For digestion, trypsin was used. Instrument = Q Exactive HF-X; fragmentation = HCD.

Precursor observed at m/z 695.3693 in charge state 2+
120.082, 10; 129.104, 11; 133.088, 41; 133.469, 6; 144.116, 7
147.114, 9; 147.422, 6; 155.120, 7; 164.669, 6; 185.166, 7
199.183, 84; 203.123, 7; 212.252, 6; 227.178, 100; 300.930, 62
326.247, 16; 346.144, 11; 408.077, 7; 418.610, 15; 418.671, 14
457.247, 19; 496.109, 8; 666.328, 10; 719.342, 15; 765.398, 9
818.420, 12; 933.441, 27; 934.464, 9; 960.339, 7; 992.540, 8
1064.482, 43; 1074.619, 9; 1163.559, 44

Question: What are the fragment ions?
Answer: 147.114 y1 +K, 457.247 y3 +YF, 719.342 y5 +FD, 818.420 y6 +V, 933.441 y7 +D, 1064.482 y8 +M, 1163.559 y9 +V, 227.178 b2 +IL, 326.247 b3 +V, 129.104 y1-H2O, 199.183 a2, 346.144 int. VMD, 120.082 immonium F

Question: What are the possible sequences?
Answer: ILVMDVFDYFK (very strong)

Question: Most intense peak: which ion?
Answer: m/z 227.178 corresponds to b2, i.e. the first 2 residues (IL), charge 1+.

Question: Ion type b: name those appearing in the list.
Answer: b2 and b3.